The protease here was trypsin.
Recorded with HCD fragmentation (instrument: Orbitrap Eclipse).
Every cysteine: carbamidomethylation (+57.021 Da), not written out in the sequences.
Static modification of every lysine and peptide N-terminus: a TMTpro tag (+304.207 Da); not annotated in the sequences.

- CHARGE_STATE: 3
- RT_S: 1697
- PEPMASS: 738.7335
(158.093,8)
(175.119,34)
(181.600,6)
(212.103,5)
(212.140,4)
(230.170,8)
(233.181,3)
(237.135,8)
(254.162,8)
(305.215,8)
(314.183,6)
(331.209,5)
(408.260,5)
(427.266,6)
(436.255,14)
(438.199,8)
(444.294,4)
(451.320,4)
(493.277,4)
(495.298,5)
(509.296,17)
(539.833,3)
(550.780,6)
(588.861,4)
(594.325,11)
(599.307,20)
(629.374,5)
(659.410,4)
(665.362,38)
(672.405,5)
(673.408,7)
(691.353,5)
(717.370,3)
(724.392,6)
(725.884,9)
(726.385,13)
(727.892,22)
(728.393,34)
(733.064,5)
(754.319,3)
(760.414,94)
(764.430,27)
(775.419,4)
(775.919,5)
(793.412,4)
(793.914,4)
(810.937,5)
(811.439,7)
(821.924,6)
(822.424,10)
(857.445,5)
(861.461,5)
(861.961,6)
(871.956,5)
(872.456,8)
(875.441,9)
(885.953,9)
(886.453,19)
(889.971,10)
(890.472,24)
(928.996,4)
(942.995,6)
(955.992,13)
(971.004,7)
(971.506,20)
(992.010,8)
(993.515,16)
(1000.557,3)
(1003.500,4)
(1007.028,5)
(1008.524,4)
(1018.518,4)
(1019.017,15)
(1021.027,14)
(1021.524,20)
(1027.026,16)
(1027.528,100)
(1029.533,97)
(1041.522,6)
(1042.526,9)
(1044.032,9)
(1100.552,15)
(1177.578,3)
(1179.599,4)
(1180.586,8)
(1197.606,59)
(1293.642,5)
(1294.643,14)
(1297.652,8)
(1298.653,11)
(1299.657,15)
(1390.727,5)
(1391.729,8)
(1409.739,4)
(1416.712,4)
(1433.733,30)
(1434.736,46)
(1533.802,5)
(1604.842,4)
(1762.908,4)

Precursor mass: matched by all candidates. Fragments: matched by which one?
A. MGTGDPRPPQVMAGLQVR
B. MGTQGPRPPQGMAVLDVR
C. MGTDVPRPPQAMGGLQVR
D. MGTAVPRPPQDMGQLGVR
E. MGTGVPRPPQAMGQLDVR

D fits best. Match counts for b and y ions: 9 for A, 9 for B, 13 for C, 27 for D and 8 for E.

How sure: 0.99
Fragment annotation:
- y1-17, 158.093
- y1, 175.119
- int. PR, 254.162
- whole tag, 305.215
- y3-17, 314.183
- y3, 331.209
- a1, 408.260
- y4-17, 427.266
- b1, 436.255
- int. PPQD, 438.199
- y4, 444.294
- b2, 493.277
- b7^2, 509.296
- y10^2, 550.780
- b3, 594.325
- y11^2, 599.307
- y6, 629.374
- b4, 665.362
- int. PRPPQD, 691.353
- y13-17^2, 717.370
- y13^2, 725.884
- y13^2 13C, 726.385
- b11^2, 727.892
- b11^2 13C, 728.393
- p-17^3, 733.064
- y7, 760.414
- b5, 764.430
- y14^2, 775.419
- y14^2 13C, 775.919
- b12^2, 793.412
- b12^2 13C, 793.914
- y15^2, 810.937
- y15^2 13C, 811.439
- b13^2, 821.924
- b13^2 13C, 822.424
- y16^2, 861.461
- y16^2 13C, 861.961
- y8, 875.441
- b14^2, 885.953
- b14^2 13C, 886.453
- y17^2, 889.971
- b16^2, 971.004
- b7-17, 1000.557
- y9, 1003.500
- y10, 1100.552
- y11-18, 1179.599
- y11-17, 1180.586
- y11, 1197.606
- y13-17, 1433.733
- y13-17 13C, 1434.736